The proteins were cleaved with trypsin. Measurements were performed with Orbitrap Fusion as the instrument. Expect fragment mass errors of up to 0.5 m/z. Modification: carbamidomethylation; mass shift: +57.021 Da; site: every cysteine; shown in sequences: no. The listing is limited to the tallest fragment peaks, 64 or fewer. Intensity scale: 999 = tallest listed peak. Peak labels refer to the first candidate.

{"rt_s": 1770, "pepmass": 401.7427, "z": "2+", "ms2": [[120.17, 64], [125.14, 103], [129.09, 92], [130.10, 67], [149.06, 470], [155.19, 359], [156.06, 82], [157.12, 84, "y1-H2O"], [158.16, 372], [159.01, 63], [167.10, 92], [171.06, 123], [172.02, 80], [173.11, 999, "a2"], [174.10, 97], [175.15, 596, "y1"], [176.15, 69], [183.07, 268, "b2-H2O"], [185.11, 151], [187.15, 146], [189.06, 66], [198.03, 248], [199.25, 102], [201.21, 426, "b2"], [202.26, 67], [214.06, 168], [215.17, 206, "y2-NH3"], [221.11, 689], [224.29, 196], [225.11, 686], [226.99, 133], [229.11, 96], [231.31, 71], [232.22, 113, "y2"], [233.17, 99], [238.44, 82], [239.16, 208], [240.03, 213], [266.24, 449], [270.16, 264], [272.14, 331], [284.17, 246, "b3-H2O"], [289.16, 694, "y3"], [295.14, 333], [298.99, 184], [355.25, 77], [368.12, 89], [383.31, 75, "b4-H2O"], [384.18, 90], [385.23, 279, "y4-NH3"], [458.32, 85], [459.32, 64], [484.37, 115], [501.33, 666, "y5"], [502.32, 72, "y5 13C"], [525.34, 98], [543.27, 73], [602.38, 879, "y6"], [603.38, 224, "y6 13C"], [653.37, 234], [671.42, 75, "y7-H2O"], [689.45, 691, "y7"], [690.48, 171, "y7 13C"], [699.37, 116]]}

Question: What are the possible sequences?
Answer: LSTVIGGR
Posterior probability: 0.99

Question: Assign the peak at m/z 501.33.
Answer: For m/z 501.33, the assignment is y5: the last 5 residues (VIGGR), charge 1+.